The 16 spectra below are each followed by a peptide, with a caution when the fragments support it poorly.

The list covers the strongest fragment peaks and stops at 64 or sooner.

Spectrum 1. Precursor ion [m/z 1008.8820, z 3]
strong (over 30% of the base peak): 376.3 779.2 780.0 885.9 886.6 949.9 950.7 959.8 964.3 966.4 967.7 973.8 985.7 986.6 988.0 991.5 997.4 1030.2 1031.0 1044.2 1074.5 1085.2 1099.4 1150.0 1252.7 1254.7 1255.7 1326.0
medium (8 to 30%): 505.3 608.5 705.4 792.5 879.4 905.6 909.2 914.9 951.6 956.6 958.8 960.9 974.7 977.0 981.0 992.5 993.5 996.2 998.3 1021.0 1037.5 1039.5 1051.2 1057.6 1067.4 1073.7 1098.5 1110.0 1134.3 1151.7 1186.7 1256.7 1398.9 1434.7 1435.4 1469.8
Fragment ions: 376.3 is y1, 985.7 is y6, 1098.5 is y7, 1254.7 is y9, 792.5 is y12++, 608.5 is b7++, 779.2 is b10++, 885.9 is b12++, 914.9 is b13++, 964.3 is b14++, 1021.0 is b15++, 1085.2 is b16++, 1150.0 is b17++, 505.3 is y2-H2O, 905.6 is y14++ or b13-H2O++, 986.6 is y6 M+1
Top hit: (+229.16)-LLEEGSK(+229.16)PEDVDGVLEEFGFK(+229.16)
Confidence: 99%

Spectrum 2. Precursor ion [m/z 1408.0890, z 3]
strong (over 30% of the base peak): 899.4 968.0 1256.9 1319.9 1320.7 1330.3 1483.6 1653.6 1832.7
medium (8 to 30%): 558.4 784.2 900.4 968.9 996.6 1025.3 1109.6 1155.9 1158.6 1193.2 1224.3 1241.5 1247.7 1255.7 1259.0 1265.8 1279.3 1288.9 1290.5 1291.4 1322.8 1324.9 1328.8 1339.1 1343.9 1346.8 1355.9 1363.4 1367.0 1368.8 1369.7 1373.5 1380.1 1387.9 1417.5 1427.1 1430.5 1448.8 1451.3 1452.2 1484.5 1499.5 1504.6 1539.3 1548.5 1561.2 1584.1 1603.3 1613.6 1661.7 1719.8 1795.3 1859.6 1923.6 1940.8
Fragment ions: 996.6 is y6, 1109.6 is y7, 1448.8 is y10, 968.0 is y12++, 1155.9 is y15++, 1247.7 is y17++, 1483.6 is y22++, 1719.8 is y26++, 1832.7 is y28++, 558.4 is b3, 899.4 is b6, 1255.7 is b9, 1368.8 is b10, 1322.8 is b20++, 1613.6 is b25++, 1795.3 is b28++, 1923.6 is b30++, 1319.9 is y19++ or y9, 900.4 is b6 M+1, 1369.7 is b10 M+1
Top hit: (+229.16)-LSQPEDQVEINTGSALFIDK(+229.16)EQ(+0.98)PILSEFQEK(+229.16) at M+1
Confidence: 70%
Other contenders: (+229.16)-LSQPEDQVEINTGSALFIDK(+229.16)EQPILSEFQEK(+229.16) at M+2 (confidence 10%); (+229.16)-LSQPEDQVEIN(+0.98)TGSALFIDK(+229.16)EQPILSEFQEK(+229.16) at M+1 (confidence 5%)
Either deamidation, or the instrument picked a heavier isotope.

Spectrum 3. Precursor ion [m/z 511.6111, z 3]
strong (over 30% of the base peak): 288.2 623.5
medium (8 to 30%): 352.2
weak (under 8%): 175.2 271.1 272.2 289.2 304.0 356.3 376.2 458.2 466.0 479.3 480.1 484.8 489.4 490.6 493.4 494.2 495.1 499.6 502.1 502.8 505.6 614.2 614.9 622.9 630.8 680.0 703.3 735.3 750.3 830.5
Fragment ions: 288.2 is y2, 830.5 is y7, 623.5 is b9++, 505.6 is p-H2O+++
Top hit: (+229.16)-SRN(+0.98)DQVVTDLR
Confidence: 65%

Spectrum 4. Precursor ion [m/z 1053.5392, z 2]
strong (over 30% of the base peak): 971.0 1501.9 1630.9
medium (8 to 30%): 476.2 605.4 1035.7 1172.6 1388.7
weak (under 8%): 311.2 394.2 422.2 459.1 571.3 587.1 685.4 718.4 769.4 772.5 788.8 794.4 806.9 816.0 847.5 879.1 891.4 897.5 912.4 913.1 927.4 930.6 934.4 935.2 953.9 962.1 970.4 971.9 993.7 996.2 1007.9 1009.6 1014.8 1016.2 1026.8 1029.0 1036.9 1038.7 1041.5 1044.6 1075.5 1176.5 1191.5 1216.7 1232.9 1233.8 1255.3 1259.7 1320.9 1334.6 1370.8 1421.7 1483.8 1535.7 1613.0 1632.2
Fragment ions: 476.2 is y4, 605.4 is y5, 718.4 is y6, 847.5 is y7, 934.4 is y8, 1176.5 is y10, 685.4 is b4, 930.6 is b7, 1172.6 is b9, 1259.7 is b10, 1388.7 is b11, 1501.9 is b12, 1630.9 is b13, 1483.8 is b12-H2O, 1613.0 is b13-H2O
Top hit: (+229.16)-EVLNSGTELSEIEPNVF
Confidence: 99%

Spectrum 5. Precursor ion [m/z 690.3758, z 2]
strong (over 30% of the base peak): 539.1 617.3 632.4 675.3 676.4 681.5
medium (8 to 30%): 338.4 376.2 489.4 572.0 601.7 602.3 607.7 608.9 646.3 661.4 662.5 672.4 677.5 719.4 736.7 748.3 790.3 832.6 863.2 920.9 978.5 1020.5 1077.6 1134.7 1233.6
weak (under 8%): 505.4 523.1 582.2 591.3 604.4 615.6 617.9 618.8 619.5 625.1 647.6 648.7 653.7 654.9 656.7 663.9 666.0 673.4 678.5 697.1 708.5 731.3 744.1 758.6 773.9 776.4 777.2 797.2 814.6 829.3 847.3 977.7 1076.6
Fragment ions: 661.4 is y6, 748.3 is y7, 632.4 is b4, 719.4 is b5, 776.4 is b6, 1020.5 is b8, 1134.7 is b9, 1233.6 is b10, 731.3 is y7-NH3, 681.5 is p-H2O++
Top hit: (+229.16)-AFAISGPFNVQ
Confidence: 99%

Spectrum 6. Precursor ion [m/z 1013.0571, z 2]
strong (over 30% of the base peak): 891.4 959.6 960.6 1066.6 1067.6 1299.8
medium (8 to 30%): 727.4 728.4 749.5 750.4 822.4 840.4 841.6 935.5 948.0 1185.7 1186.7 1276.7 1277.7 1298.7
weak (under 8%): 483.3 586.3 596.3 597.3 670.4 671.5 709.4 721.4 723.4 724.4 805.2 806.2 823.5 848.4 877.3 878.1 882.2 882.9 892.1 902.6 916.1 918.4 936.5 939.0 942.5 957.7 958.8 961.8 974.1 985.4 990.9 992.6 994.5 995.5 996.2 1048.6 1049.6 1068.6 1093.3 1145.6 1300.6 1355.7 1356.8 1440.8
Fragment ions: 670.4 is y6, 727.4 is y7, 840.4 is y8, 1066.6 is y10, 1276.7 is y12, 586.3 is b3, 749.5 is b4, 959.6 is b6, 1185.7 is b8, 1298.7 is b9, 1355.7 is b10, 709.4 is y7-H2O, 822.4 is y8-H2O, 1048.6 is y10-H2O, 1049.6 is y10-NH3, 942.5 is b6-NH3, 728.4 is y7 M+1, 750.4 is b4 M+1, 1186.7 is b8 M+1
Top hit: (+229.16)-LENYPIPELGPNDVLL
Confidence: 90%

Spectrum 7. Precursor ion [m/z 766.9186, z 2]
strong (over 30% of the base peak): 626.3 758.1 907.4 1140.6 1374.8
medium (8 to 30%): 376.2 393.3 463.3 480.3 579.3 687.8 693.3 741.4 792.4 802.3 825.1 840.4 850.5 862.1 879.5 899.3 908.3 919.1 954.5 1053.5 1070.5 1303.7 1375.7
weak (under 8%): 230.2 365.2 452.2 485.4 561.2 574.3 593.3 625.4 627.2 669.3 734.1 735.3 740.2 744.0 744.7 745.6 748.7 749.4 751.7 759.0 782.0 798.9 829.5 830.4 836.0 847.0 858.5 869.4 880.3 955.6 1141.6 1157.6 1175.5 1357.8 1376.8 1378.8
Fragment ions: 376.2 is y1, 463.3 is y2, 626.3 is y3, 741.4 is y4, 840.4 is y5, 954.5 is y6, 1053.5 is y7, 1140.6 is y8, 393.3 is b1, 480.3 is b2, 579.3 is b3, 693.3 is b4, 792.4 is b5, 907.4 is b6, 1070.5 is b7, 1157.6 is b8, 561.2 is b3-H2O, 365.2 is a1, 452.2 is a2, 879.5 is a6, 758.1 is p-H2O++, 627.2 is y3 M+1, 908.3 is b6 M+1, 955.6 is y6 M+1, 1141.6 is y8 M+1
Top hit: (+229.16)-YSVNVDYSK(+229.16)
Confidence: 99%

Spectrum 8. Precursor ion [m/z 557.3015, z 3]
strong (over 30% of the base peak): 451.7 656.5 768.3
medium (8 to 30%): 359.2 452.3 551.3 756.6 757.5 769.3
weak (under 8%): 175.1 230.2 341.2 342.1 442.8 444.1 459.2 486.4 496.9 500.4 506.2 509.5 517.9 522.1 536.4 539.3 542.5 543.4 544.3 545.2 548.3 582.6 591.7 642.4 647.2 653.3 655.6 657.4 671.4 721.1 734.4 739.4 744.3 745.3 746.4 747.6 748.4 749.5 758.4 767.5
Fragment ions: 500.4 is y9++, 671.4 is b4, 748.4 is b12++, 768.3 is y7-NH3, 653.3 is b4-H2O, 739.4 is b12-H2O++, 359.2 is y3 or b1, 656.5 is y12++ or b10++, 551.3 is p-H2O+++, 769.3 is y7-NH3 M+1
Top hit: (+229.16)-EQPSITSIPEPSR
Confidence: 20%
Other contenders: (+229.16)-M(+15.99)EFNEK(+229.16)ELR (confidence 10%)
The fragments do not clearly separate these candidates.

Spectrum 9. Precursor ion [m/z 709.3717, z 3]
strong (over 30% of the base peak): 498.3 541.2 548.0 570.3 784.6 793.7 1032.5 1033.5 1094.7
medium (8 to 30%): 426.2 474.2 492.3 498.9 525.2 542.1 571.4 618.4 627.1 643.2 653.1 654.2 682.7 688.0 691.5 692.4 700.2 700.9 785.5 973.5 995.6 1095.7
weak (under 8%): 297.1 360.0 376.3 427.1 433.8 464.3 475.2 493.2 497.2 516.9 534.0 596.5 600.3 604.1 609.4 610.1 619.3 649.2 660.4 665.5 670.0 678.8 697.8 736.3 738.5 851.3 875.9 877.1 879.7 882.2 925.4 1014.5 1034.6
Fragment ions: 297.1 is y2, 541.2 is y4, 1032.5 is y9, 570.3 is b4, 738.5 is b6, 995.6 is b8, 498.3 is b8++, 1094.7 is b9, 548.0 is b9++, 596.5 is b10++, 793.7 is b14++, 973.5 is b17++, 426.2 is y3-H2O, 784.6 is b14-H2O++, 427.1 is y3-H2O M+1, 542.1 is y4 M+1, 571.4 is b4 M+1, 1033.5 is y9 M+1, 1095.7 is b9 M+1
Top hit: (+229.16)-GAIVPAQEVPPPTVPM(+15.99)DY
Confidence: 90%

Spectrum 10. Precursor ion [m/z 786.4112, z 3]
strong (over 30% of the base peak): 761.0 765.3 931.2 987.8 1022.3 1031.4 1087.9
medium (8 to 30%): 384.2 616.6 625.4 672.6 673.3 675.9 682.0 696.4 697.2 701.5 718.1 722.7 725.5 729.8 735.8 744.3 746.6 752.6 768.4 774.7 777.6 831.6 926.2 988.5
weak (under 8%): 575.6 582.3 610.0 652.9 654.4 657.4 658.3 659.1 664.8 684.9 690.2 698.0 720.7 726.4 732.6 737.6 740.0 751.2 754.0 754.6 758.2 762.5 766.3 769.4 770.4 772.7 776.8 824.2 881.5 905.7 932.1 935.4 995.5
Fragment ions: 384.2 is y3, 696.4 is y6, 995.5 is y9, 657.4 is b5, 905.7 is b7, 625.4 is b10++, 682.0 is b11++, 746.6 is b12++, 831.6 is b14++, 931.2 is b16++, 987.8 is b17++, 1031.4 is b18++, 616.6 is b10-H2O++, 1022.3 is b18-H2O++, 1087.9 is b19-H2O++
Top hit: (+229.16)-GIGTVTFEQSIEAVQAISMF
Confidence: 90%

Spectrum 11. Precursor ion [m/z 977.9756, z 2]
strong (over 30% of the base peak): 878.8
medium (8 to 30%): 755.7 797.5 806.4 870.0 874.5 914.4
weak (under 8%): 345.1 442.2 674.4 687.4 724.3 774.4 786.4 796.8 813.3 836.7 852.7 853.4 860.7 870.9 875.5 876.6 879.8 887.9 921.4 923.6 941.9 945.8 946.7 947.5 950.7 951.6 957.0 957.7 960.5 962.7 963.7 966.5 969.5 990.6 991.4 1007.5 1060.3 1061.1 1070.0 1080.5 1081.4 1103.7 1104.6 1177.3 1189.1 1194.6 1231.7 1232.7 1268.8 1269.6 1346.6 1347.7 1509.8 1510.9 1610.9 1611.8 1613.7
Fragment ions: 345.1 is y2, 724.3 is y5, 1080.5 is y8, 442.2 is b2, 687.4 is b5, 774.4 is b6, 990.6 is b8, 1103.7 is b9, 1231.7 is b10, 1346.6 is b11, 1509.8 is b12, 1610.9 is b13, 947.5 is y7-H2O, 1347.7 is b11 M+1
Top hit: (+229.16)-IVSSASTDLQDYTYY
Confidence: 90%

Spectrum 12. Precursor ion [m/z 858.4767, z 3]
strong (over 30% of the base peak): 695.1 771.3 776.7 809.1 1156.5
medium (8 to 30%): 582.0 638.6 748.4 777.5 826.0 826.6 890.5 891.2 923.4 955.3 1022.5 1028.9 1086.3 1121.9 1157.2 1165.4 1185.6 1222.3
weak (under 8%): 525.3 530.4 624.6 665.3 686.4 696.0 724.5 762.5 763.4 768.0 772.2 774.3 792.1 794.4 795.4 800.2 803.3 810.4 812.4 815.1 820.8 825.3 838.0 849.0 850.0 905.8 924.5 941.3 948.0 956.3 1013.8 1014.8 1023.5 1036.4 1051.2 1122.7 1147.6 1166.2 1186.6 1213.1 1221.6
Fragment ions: 665.3 is y6, 794.4 is y7, 923.4 is y8, 1022.5 is y9, 1185.6 is y10, 582.0 is b8++, 638.6 is b9++, 695.1 is b10++, 776.7 is b11++, 826.0 is b12++, 890.5 is b13++, 955.3 is b14++, 1028.9 is b15++, 1086.3 is b16++, 1121.9 is b17++, 1165.4 is b18++, 1156.5 is b18-H2O++, 795.4 is y7 M+1, 924.5 is y8 M+1, 1023.5 is y9 M+1, 1186.6 is y10 M+1
Top hit: (+229.16)-VDIHLLELLLYVEEFDASLL
Confidence: 99%

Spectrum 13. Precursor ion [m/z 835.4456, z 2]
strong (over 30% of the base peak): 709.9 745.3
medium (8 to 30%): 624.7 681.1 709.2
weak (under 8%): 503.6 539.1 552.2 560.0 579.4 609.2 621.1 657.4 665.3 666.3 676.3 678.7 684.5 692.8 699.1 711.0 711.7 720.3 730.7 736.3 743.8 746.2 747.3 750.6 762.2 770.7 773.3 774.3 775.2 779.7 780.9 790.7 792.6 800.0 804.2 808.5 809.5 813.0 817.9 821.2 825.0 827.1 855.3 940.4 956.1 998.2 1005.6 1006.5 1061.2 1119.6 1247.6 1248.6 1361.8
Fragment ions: 665.3 is y6, 609.2 is b3, 1005.6 is b7, 1247.6 is b9
Top hit: (+229.16)-EYSPSLVLELGAY
Confidence: 75%

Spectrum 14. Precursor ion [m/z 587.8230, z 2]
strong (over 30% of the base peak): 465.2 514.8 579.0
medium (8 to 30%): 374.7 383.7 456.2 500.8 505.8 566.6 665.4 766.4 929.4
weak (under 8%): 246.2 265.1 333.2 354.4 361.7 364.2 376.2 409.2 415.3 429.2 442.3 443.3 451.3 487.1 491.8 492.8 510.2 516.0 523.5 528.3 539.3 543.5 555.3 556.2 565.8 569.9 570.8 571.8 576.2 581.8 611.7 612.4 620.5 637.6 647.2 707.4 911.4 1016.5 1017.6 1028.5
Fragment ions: 246.2 is y2, 409.2 is y3, 647.2 is y5, 528.3 is b3, 665.4 is b4, 333.2 is b4++, 766.4 is b5, 383.7 is b5++, 929.4 is b6, 465.2 is b6++, 1028.5 is b7, 514.8 is b7++, 374.7 is b5-H2O++, 456.2 is b6-H2O++, 505.8 is b7-H2O++, 579.0 is p-H2O++
Top hit: (+229.16)-NAIHTYVQ
Confidence: 99%

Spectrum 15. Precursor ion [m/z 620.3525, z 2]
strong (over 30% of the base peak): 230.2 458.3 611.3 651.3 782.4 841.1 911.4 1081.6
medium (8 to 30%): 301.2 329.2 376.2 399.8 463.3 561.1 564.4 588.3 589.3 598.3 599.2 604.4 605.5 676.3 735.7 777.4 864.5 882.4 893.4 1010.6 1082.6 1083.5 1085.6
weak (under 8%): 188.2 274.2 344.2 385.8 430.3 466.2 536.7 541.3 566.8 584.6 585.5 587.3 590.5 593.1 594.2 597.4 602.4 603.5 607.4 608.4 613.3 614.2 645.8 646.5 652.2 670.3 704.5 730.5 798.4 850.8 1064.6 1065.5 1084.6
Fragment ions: 376.2 is y1, 463.3 is y2, 564.4 is y3, 651.3 is y4, 782.4 is y5, 911.4 is y6, 329.2 is b1, 458.3 is b2, 589.3 is b3, 676.3 is b4, 777.4 is b5, 864.5 is b6, 893.4 is y6-H2O, 301.2 is a1, 430.3 is a2, 611.3 is p-H2O++, 652.2 is y4 M+1
Top hit: (+229.16)-VEMSTSK(+229.16)
Confidence: 99%

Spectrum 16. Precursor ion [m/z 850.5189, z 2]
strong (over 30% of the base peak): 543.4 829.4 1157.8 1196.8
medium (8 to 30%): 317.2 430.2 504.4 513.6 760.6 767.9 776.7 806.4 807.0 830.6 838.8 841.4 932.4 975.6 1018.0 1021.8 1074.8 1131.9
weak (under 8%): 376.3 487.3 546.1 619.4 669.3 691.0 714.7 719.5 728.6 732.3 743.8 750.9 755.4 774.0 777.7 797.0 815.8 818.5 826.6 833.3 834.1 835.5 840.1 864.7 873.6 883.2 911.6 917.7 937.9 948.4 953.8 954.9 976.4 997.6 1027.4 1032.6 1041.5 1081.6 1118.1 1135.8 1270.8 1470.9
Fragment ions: 376.3 is y1, 504.4 is y2, 619.4 is y3, 732.3 is y4, 932.4 is y6, 1157.8 is y8, 1270.8 is y9, 317.2 is b1, 430.2 is b2, 543.4 is b3, 1081.6 is b8, 1196.8 is b9, 487.3 is y2-NH3, 841.4 is p-H2O++
Top hit: (+229.16)-SLLPQSLLDQK(+229.16)
Confidence: 99%

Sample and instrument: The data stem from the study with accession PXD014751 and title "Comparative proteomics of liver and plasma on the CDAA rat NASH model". Biological source: Rattus norvegicus. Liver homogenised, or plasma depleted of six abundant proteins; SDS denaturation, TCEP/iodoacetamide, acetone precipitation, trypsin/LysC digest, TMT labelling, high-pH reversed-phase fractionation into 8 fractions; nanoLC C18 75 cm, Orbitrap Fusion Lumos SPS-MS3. Cleaved with trypsin. Instrument: Orbitrap Fusion Lumos (fragmentation by CID). Low-resolution MS/MS; allow 0.5 m/z on fragment masses.